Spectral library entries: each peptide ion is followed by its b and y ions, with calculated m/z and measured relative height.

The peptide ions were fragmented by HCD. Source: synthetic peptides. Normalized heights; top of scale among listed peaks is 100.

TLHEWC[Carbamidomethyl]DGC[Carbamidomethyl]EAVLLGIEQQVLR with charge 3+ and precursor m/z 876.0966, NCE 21
(175.119,18) <y1>
(215.139,1) <b2>
(288.203,19) <y2>
(322.198,1) <y5^2>
(352.198,1) <b3>
(386.719,1) <y6^2>
(387.271,9) <y3>
(443.261,2) <y7^2>
(471.772,2) <y8^2>
(481.241,1) <b4>
(515.330,11) <y4>
(528.314,12) <y9^2>
(580.218,1) <b9^2>
(584.856,10) <y10^2>
(634.390,2) <y11^2>
(643.389,20) <y5>
(644.740,7) <b10^2>
(669.909,1) <y12^2>
(680.258,39) <b11^2>
(729.792,59) <b12^2>
(772.431,32) <y6>
(786.334,58) <b13^2>
(827.350,2) <b6>
(842.877,27) <b14^2>
(871.387,22) <b15^2>
(885.515,22) <y7>
(927.929,7) <b16^2>
(942.537,100) <y8>
(992.451,4) <b17^2>
(999.399,1) <b8>
(1055.621,24) <y9>
(1073.525,1) <y18^2>
(1120.509,4) <b19^2>
(1159.430,1) <b9>
(1168.705,13) <y10>
(1170.043,7) <b20^2>
(1226.585,3) <b21^2>
(1267.773,2) <y11>
(1288.472,1) <b10>
(1338.810,1) <y12>
(1359.509,4) <b11>
(1458.578,7) <b12>
(1571.662,5) <b13>
(1684.746,2) <b14>
(1741.767,1) <b15>
(1854.851,1) <b16>

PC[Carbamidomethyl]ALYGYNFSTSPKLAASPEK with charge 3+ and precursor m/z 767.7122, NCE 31
(147.113,21) <y1>
(258.091,93) <b2>
(276.155,4) <y2>
(329.128,100) <b3>
(373.208,54) <y3>
(442.212,48) <b4>
(460.240,21) <y4>
(470.777,10) <y9^2>
(514.293,7) <y10^2>
(531.277,11) <y5>
(564.817,2) <y11^2>
(602.314,18) <y6>
(605.275,17) <b5>
(608.333,9) <y12^2>
(662.297,11) <b6>
(681.867,10) <y13^2>
(715.398,15) <y7>
(738.888,17) <y14^2>
(820.420,15) <y15^2>
(825.360,8) <b7>
(848.931,50) <y16^2>
(850.411,5) <b15^2>
(921.448,3) <b17^2>
(930.462,55) <y17^2>
(939.403,12) <b8>
(940.546,33) <y9>
(964.964,3) <b18^2>
(987.004,17) <y18^2>
(1022.523,26) <y19^2>
(1027.578,17) <y10>
(1102.538,12) <y20^2>
(1128.626,19) <y11>
(1215.658,26) <y12>
(1362.726,14) <y13>
(1476.769,10) <y14>

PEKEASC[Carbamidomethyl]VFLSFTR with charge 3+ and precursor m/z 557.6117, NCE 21
(385.713,19) <y6^2>
(401.674,20) <b7^2>
(423.235,22) <y3>
(451.208,62) <b8^2>
(510.267,100) <y4>
(524.742,47) <b9^2>
(581.284,20) <b10^2>
(623.351,73) <y5>
(722.866,37) <y12^2>
(770.420,65) <y6>
(802.340,13) <b7>
(901.408,19) <b8>

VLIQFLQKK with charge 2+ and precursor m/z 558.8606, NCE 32
(147.113,11) <y1>
(213.160,100) <b2>
(275.208,15) <y2>
(326.244,8) <b3>
(332.213,1) <y5^2>
(396.242,10) <y6^2>
(403.266,12) <y3>
(452.784,65) <y7^2>
(454.302,4) <b4>
(509.326,42) <y8^2>
(516.350,18) <y4>
(601.371,5) <b5>
(663.419,52) <y5>
(714.455,2) <b6>
(791.477,61) <y6>
(842.513,1) <b7>
(904.561,80) <y7>
(970.608,1) <b8>
(1017.646,10) <y8>

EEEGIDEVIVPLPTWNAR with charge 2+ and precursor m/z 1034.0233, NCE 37
(175.119,18) <y1>
(246.156,3) <y2>
(259.092,18) <b2>
(360.199,4) <y3>
(388.135,4) <b3>
(445.157,6) <b4>
(673.268,4) <b6>
(744.379,21) <y6>
(802.310,3) <b7>
(857.463,5) <y7>
(954.516,100) <y8>
(1053.584,37) <y9>
(1166.668,31) <y10>
(1265.736,13) <y11>
(1394.779,6) <y12>
(1509.806,10) <y13>

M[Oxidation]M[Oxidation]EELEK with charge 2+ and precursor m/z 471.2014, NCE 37
(147.113,100) <y1>
(276.155,41) <y2>
(295.078,25) <b2>
(389.239,22) <y3>
(397.684,16) <y6^2>
(518.282,45) <y4>
(553.163,23) <b4>
(647.325,37) <y5>

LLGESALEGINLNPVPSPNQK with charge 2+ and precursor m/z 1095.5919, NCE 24
(147.113,1) <y1>
(227.175,2) <b2>
(275.171,2) <y2>
(284.197,1) <b3>
(389.214,1) <y3>
(413.239,3) <b4>
(486.267,21) <y4>
(500.271,1) <b5>
(571.309,10) <b6>
(573.299,4) <y5>
(670.352,100) <y6>
(684.393,9) <b7>
(769.420,3) <y7>
(810.441,1) <y15^2>
(813.435,11) <b8>
(845.960,1) <y16^2>
(866.473,35) <y8>
(870.457,9) <b9>
(889.476,1) <y17^2>
(953.997,1) <y18^2>
(980.516,21) <y9>
(982.508,4) <y19^2>
(983.541,11) <b10>
(1039.050,1) <y20^2>
(1093.600,6) <y10>
(1097.584,5) <b11>
(1207.643,21) <y11>
(1210.668,9) <b12>
(1320.727,4) <y12>
(1324.711,11) <b13>
(1377.749,19) <y13>
(1421.763,1) <b14>
(1506.791,10) <y14>
(1520.832,13) <b15>
(1617.885,1) <b16>
(1619.875,5) <y15>
(1690.912,2) <y16>
(1704.917,2) <b17>
(1777.944,2) <y17>

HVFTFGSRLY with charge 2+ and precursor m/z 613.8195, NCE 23
(182.081,3) <y1>
(237.135,64) <b2>
(295.165,1) <y2>
(384.203,7) <b3>
(466.741,4) <b8^2>
(485.251,3) <b4>
(523.283,9) <b9^2>
(538.298,1) <y4>
(595.320,6) <y5>
(632.319,1) <b5>
(742.388,7) <y6>
(843.436,14) <y7>
(990.504,100) <y8>
(1089.573,13) <y9>

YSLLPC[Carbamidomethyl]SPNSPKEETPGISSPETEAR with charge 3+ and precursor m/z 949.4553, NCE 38
(175.119,29) <y1>
(246.156,44) <y2>
(251.103,57) <b2>
(351.674,5) <y6^2>
(364.187,21) <b3>
(476.246,28) <y4>
(477.271,5) <b4>
(572.286,5) <y11^2>
(605.289,8) <y5>
(702.342,41) <y6>
(789.374,29) <y7>
(864.426,14) <y16^2>
(876.406,65) <y8>
(989.490,12) <y9>
(1013.490,12) <y19^2>
(1046.511,17) <y10>
(1057.006,10) <y20^2>
(1143.564,100) <y11>
(1185.547,17) <y22^2>
(1186.060,20) <b22^2>
(1244.612,27) <y12>
(1373.654,21) <y13>
(1727.845,17) <y16>

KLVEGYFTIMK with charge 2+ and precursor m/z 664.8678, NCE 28
(147.113,28) <y1>
(242.186,28) <b2>
(278.153,49) <y2>
(341.255,25) <b3>
(391.237,10) <y3>
(469.753,4) <b8^2>
(470.297,12) <b4>
(492.285,12) <y4>
(526.295,1) <b9^2>
(527.319,3) <b5>
(544.278,2) <y9^2>
(591.815,1) <b10^2>
(600.820,2) <y10^2>
(639.353,11) <y5>
(690.382,6) <b6>
(802.417,7) <y6>
(837.451,7) <b7>
(859.438,44) <y7>
(938.498,18) <b8>
(988.481,57) <y8>
(1051.582,31) <b9>
(1087.549,100) <y9>
(1182.623,15) <b10>
(1200.633,53) <y10>

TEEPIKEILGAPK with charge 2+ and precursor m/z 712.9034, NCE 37
(147.113,19) <y1>
(231.098,71) <b2>
(244.166,100) <y2>
(315.203,7) <y3>
(360.140,11) <b3>
(372.224,17) <y4>
(428.269,6) <y8^2>
(457.193,6) <b4>
(484.811,2) <y9^2>
(485.308,14) <y5>
(533.337,19) <y10^2>
(570.277,3) <b5>
(597.858,2) <y11^2>
(598.392,11) <y6>
(662.380,1) <y12^2>
(698.372,1) <b6>
(727.435,17) <y7>
(827.415,6) <b7>
(855.530,26) <y8>
(940.499,3) <b8>
(968.614,7) <y9>
(1053.583,1) <b9>
(1065.667,19) <y10>
(1110.604,1) <b10>
(1181.641,3) <b11>
(1194.709,3) <y11>